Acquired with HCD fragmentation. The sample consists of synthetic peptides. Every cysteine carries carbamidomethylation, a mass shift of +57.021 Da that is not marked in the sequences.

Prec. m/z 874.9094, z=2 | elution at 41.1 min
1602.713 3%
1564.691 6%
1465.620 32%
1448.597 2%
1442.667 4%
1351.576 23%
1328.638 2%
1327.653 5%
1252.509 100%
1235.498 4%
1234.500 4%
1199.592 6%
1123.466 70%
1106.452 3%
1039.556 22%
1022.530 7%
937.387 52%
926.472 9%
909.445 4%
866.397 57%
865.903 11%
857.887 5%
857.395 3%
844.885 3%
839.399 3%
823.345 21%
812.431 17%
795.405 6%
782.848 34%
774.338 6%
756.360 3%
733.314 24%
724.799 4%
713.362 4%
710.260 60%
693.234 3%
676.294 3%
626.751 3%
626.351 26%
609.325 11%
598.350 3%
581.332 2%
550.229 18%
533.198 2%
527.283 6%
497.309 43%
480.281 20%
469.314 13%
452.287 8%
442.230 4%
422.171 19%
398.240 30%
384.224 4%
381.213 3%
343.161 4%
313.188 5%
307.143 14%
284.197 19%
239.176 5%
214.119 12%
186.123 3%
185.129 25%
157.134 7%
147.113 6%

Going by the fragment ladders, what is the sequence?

Precursor record: m/z 874.9094 | charge 2+ | neutral mass 1747.804 Da.

y ladder as read from the C-terminus, with water plus a proton (19.018) as the base:
y1 147.113: +128.095 = K
y2 307.143: +160.030 = C(+57.02)
y3 422.171: +115.028 = D
y4 550.229: +128.058 = Q
y5 710.260: +160.031 = C(+57.02)
y6 823.345: +113.085 = L/I
y7 937.387: +114.042 = N
y8 1123.466: +186.079 = W
y9 1252.509: +129.043 = E
y10 1351.576: +99.067 = V
y11 1465.620: +114.044 = N
y12 1564.691: +99.071 = V
End of the y ladder to MH+: 184.12 = a gap that could be A + L/I

The b series is read from the N-terminus and starts from a proton (1.007):
b2 185.129: +184.122 = a gap that could be A + L/I
b3 284.197: +99.068 = V
b4 398.240: +114.043 = N
b5 497.309: +99.069 = V
b6 626.351: +129.042 = E
b7 812.431: +186.080 = W
b8 926.472: +114.041 = N
b9 1039.556: +113.084 = L/I
b10 1199.592: +160.036 = C(+57.02)
b11 1327.653: +128.061 = Q
b12 1442.667: +115.014 = D
b13 1602.713: +160.046 = C(+57.02)
Subtracting water and the last b ion from MH+: 128.09 = K

These steps get as far as [184.122]VNVEWNLCQDCK, leaving the gaps open. Leu and Ile weigh the same, so both are written L.

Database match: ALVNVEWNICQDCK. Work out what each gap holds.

Gap 184.122 -> AL (184.121)
Whole peptide: calculated 1747.802 Da, measured 1747.804.

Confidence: confident, 99%
Matched peaks:
- y1, 147.113
- a2, 157.134
- b2, 185.129
- internal-VN-CO, 186.123
- internal-VN, 214.119
- b3, 284.197
- y2, 307.143
- internal-VNV, 313.188
- internal-NVE, 343.161
- b4-NH3, 381.213
- b4, 398.240
- y3, 422.171
- internal-VNVE, 442.230
- a5, 469.314
- b5-NH3, 480.281
- b5, 497.309
- y4-NH3, 533.198
- y4, 550.229
- b6-NH3, 609.325
- b6, 626.351
- y10(2+), 676.294
- y5-NH3, 693.234
- y5, 710.260
- y11-NH3(2+), 724.799
- y11(2+), 733.314
- y12-NH3(2+), 774.338
- y12(2+), 782.848
- b7-NH3, 795.405
- b7, 812.431
- y6, 823.345
- precursor-H2O(2+), 865.903
- precursor-NH3(2+), 866.397
- b8-NH3, 909.445
- b8, 926.472
- y7, 937.387
- b9-NH3, 1022.530
- b9, 1039.556
- y8, 1123.466
- b10, 1199.592
- y9-H2O, 1234.500
- y9-H2O iso1, 1235.498
- y9, 1252.509
- b11, 1327.653
- y10, 1351.576
- b12, 1442.667
- y11-NH3, 1448.597
- y11, 1465.620
- y12, 1564.691
- b13, 1602.713